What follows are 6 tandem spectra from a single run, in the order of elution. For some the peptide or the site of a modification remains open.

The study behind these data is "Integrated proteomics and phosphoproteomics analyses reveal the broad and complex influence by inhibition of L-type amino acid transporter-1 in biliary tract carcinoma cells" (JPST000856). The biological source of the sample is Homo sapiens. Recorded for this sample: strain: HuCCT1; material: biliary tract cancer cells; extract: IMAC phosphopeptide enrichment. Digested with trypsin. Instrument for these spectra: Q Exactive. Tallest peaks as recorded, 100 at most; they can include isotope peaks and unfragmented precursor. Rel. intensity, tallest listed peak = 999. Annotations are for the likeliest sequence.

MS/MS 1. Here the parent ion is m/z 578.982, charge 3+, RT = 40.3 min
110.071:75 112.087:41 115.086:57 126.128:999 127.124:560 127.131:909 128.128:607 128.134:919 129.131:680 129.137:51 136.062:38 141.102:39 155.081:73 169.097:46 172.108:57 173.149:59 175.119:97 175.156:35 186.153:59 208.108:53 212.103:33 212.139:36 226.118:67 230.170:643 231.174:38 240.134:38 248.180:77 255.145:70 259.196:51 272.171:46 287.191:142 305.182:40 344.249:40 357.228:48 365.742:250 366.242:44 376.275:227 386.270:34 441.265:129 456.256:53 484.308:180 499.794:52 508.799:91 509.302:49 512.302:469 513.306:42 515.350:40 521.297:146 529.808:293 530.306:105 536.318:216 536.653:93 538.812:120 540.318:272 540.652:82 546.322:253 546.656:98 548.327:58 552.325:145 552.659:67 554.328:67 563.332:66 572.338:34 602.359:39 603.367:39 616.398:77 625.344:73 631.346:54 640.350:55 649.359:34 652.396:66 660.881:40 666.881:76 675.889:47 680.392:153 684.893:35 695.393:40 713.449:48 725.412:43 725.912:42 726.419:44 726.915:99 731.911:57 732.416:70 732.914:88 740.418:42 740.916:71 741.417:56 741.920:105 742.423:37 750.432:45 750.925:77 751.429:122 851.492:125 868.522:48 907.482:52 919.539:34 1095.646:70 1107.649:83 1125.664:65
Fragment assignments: 376.275 y1, 365.742 y4²⁺, 287.191 b1, 441.265 b3, 512.302 b4, 680.392 b6, 751.429 b7, 515.350 y2-NH3, 616.398 y3-NH3, 713.449 y4-NH3, 357.228 y4-NH3²⁺, 1125.664 y9-H3PO4, 563.332 y9-H3PO4²⁺, 675.889 y12-H3PO4²⁺, 907.482 b9-H3PO4, 631.346 b12-H3PO4²⁺, 259.196 a1, 484.308 a4, 652.396 a6, 546.322 precursor-H3PO4³⁺, 226.118 int(PGA), 240.134 int(APA), 112.087 imm(R-NH3), 230.170 tag ion, 126.128 reporter, 127.124 reporter, 127.131 reporter, 128.128 reporter, 128.134 reporter, 129.131 reporter, 129.137 reporter, 231.174 tag ion 13C, 366.242 y4²⁺ 13C, 513.306 b4 13C, 546.656 precursor-H3PO4³⁺ 13C
Likeliest peptide: [+229.1629]-GPGAPAASS[+79.9663]PTRK[+229.1629]
Estimated probability: 85%
Close rivals: [+229.1629]-GPGAPAAS[+79.9663]SPTRK[+229.1629] (prob. 15%)
PTMs: a TMT 6/10/11-plex tag on the N-terminus, phosphorylation on S9 and a TMT 6/10/11-plex tag on K13
Order not shown by the fragments: P2-G3, P5-A6, S8-S9, P10-R12

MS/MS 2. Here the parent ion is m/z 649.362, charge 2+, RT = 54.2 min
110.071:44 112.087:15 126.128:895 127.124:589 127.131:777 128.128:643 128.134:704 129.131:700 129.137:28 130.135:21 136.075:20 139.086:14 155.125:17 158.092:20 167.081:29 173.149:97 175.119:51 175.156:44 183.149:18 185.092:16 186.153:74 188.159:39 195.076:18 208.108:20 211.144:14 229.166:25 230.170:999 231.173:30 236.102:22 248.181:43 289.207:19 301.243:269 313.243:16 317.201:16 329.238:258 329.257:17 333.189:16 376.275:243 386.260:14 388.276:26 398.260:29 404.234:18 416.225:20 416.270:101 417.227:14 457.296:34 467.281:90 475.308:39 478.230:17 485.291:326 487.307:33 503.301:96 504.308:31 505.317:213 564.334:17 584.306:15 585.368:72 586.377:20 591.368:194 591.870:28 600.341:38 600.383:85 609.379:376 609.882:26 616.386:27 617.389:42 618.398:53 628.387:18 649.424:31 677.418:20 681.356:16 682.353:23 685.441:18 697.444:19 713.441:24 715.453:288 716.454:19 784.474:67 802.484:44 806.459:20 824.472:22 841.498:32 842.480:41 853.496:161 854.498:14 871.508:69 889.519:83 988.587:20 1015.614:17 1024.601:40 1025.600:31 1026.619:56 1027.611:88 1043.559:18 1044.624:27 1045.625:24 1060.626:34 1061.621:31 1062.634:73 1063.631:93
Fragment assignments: 376.275 y1, 505.317 y2, 618.398 y3, 715.453 y4, 329.238 b1, 416.270 b2, 487.307 y2-H2O, 697.444 y4-H2O, 784.474 y5-H3PO4, 871.508 y6-H3PO4, 398.260 b2-H2O, 485.291 b3-H3PO4, 824.472 b6-H3PO4, 301.243 a1, 388.276 a2, 230.170 tag ion, 126.128 reporter, 127.124 reporter, 127.131 reporter, 128.128 reporter, 128.134 reporter, 129.131 reporter, 129.137 reporter, 130.135 reporter, 231.173 tag ion 13C, 716.454 y4 13C
Likeliest peptide: [+229.1629]-VSS[+79.9663]PIEK[+229.1629]
Estimated probability: 95%
PTMs: a TMT 6/10/11-plex tag on the N-terminus, phosphorylation on S3 and a TMT 6/10/11-plex tag on K7
Order not shown by the fragments: none

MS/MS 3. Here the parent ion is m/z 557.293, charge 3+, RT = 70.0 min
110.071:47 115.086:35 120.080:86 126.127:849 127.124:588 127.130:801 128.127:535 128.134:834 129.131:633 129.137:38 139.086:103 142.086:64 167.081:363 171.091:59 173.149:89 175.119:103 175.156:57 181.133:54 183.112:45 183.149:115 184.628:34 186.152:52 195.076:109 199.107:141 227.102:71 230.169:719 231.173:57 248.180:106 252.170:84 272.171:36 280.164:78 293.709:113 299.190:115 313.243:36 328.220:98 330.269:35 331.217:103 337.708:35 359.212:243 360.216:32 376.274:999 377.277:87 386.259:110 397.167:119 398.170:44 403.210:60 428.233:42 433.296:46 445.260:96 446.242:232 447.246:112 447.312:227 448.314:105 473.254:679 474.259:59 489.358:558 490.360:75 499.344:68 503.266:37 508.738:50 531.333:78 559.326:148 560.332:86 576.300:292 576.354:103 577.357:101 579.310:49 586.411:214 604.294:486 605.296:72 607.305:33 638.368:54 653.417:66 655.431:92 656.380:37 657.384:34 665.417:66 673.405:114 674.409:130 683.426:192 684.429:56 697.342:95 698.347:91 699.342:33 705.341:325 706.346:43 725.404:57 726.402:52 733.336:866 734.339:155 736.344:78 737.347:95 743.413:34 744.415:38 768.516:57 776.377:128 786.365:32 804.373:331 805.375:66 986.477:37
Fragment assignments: 376.274 y1, 489.358 y2, 586.411 y3, 293.709 y3²⁺, 359.212 b1, 473.254 b2, 604.294 b3, 733.336 b4, 804.373 b5, 655.431 y4-H3PO4, 328.220 y4-H3PO4²⁺, 768.516 y5-H3PO4, 786.365 b5-H2O, 986.477 b7-H3PO4, 331.217 a1, 445.260 a2, 576.300 a3, 705.341 a4, 776.377 a5, 230.169 tag ion, 126.127 reporter, 127.124 reporter, 127.130 reporter, 128.127 reporter, 128.134 reporter, 129.131 reporter, 129.137 reporter, 231.173 tag ion 13C, 360.216 b1 13C, 377.277 y1 13C, 474.259 b2 13C, 490.360 y2 13C, 605.296 b3 13C, 706.346 a4 13C, 734.339 b4 13C, 805.375 b5 13C
Likeliest peptide: [+229.1629]-ENMEAIS[+79.9663]PLK[+229.1629]
Estimated probability: 99%
PTMs: a TMT 6/10/11-plex tag on the N-terminus, phosphorylation on S7 and a TMT 6/10/11-plex tag on K10
Order not shown by the fragments: I6-S7

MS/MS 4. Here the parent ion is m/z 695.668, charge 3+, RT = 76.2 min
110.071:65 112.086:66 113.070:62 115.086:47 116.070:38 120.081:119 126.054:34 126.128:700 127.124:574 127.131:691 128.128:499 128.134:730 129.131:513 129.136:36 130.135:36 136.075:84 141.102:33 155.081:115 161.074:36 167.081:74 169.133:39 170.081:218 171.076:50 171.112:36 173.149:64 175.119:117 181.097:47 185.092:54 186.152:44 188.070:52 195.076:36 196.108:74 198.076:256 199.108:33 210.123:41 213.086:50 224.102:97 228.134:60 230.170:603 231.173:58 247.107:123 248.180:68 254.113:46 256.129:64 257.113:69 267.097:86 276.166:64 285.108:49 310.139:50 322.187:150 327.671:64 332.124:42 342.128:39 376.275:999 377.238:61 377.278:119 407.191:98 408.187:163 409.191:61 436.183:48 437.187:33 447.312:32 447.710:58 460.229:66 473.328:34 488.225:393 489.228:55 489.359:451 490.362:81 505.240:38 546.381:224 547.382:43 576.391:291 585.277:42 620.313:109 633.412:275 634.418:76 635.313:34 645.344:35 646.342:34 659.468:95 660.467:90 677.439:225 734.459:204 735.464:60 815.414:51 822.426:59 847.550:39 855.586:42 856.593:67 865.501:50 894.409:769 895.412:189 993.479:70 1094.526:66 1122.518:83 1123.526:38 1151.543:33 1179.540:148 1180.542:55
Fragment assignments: 376.275 y1, 489.359 y2, 576.391 y3, 677.439 y4, 865.501 y6, 342.128 b5²⁺, 332.124 b3-H3PO4, 488.225 b4-H3PO4, 585.277 b5-H3PO4, 894.409 b8-H3PO4, 447.710 b8-H3PO4²⁺, 993.479 b9-H3PO4, 1122.518 b10-H3PO4, 1179.540 b11-H3PO4, 310.139 int(PPD), 407.191 int(PPPD), 112.086 imm(R-NH3), 136.075 imm(Y), 230.170 tag ion, 126.128 reporter, 127.124 reporter, 127.131 reporter, 128.128 reporter, 128.134 reporter, 129.131 reporter, 129.136 reporter, 130.135 reporter, 231.173 tag ion 13C, 377.278 y1 13C, 489.228 b4-H3PO4 13C, 490.362 y2 13C, 895.412 b8-H3PO4 13C, 1123.526 b10-H3PO4 13C, 1180.542 b11-H3PO4 13C
Likeliest peptide: [+42.0106]-S[+79.9663]YGRPPPDVEGMTSLK[+229.1629]
Estimated probability: 99%
PTMs: acetylation on the N-terminus, phosphorylation on S1 and a TMT 6/10/11-plex tag on K16
Order not shown by the fragments: S1-P5, P6-E10, G11-M12

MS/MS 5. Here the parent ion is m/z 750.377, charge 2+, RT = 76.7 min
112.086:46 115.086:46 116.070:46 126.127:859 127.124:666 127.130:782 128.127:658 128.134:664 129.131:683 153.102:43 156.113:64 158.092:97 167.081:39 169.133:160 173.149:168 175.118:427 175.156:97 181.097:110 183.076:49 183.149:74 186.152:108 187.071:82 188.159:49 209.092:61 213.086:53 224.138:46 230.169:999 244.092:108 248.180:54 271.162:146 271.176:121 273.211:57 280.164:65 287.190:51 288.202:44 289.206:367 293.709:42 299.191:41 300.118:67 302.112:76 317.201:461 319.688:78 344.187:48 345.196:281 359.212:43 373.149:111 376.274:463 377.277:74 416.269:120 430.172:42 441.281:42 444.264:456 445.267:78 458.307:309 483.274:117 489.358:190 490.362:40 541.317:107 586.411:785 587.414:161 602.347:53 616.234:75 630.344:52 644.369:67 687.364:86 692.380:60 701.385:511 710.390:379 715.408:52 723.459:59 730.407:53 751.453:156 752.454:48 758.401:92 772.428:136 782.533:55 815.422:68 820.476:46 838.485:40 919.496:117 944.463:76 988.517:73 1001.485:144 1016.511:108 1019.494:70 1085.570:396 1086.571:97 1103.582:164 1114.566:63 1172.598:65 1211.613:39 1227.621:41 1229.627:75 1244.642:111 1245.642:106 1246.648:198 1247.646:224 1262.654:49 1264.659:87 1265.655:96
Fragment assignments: 175.118 y1, 288.202 y2, 458.307 y4, 644.369 y6, 715.408 y7, 772.428 y8, 919.496 y9, 317.201 b1, 158.092 y1-NH3, 271.176 y2-NH3, 441.281 y4-NH3, 988.517 y10-H3PO4, 1085.570 y11-H3PO4, 483.274 b3-H3PO4, 630.344 b4-H3PO4, 687.364 b5-H3PO4, 758.401 b6-H3PO4, 815.422 b7-H3PO4, 944.463 b8-H3PO4, 1001.485 b9-H3PO4, 1114.566 b10-H3PO4, 289.206 a1, 701.385 precursor-H3PO4²⁺, 244.092 int(GEG), 112.086 imm(R-NH3), 230.169 tag ion, 126.127 reporter, 127.124 reporter, 127.130 reporter, 128.127 reporter, 128.134 reporter, 129.131 reporter, 1086.571 y11-H3PO4 13C
Likeliest peptide: [+229.1629]-SPS[+79.9663]FGAGEGLLR
Estimated probability: 90%
Close rivals: [+229.1629]-S[+79.9663]PSFGAGEGLLR (prob. 10%)
PTMs: a TMT 6/10/11-plex tag on the N-terminus and phosphorylation on S3
Order not shown by the fragments: P2-S3, G7-E8, G9-L10

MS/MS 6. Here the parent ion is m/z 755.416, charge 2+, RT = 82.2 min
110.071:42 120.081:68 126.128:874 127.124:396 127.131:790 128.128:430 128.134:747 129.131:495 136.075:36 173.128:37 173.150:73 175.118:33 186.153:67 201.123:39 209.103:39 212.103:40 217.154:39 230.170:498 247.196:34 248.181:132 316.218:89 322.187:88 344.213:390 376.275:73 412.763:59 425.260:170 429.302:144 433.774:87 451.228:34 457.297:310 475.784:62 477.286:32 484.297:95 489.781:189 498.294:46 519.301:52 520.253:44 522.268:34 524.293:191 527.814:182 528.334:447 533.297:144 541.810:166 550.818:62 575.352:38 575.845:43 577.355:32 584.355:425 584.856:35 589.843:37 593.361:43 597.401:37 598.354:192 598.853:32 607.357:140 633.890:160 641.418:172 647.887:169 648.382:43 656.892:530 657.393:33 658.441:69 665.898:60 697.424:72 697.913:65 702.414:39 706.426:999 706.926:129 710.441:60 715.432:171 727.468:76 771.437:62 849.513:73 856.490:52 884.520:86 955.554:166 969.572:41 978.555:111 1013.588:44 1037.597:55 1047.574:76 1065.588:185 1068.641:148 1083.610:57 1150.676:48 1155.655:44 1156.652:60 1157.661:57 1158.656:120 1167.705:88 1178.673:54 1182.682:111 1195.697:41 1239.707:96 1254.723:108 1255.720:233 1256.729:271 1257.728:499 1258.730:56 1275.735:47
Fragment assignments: 217.154 y2, 702.414 y6, 344.213 b1, 457.297 b2, 528.334 b3, 641.418 b4, 771.437 y7-H3PO4, 884.520 y8-H3PO4, 955.554 y9-H3PO4, 1068.641 y10-H3PO4, 710.441 b5-H3PO4, 433.774 b6-H3PO4²⁺, 498.294 b7-H3PO4²⁺, 541.810 b8-H3PO4²⁺, 1195.697 b9-H3PO4, 598.354 b9-H3PO4²⁺, 647.887 b10-H3PO4²⁺, 316.218 a1, 429.302 a2, 706.426 precursor-H3PO4²⁺, 230.170 tag ion, 126.128 reporter, 127.124 reporter, 127.131 reporter, 128.128 reporter, 128.134 reporter, 129.131 reporter, 598.853 b9-H3PO4²⁺ 13C, 706.926 precursor-H3PO4²⁺ 13C
Likeliest peptide: [+229.1629]-NLALS[+79.9663]RESLVV
Estimated probability: 65%
Close rivals: [+229.1629]-NLALSRES[+79.9663]LVV (prob. 35%)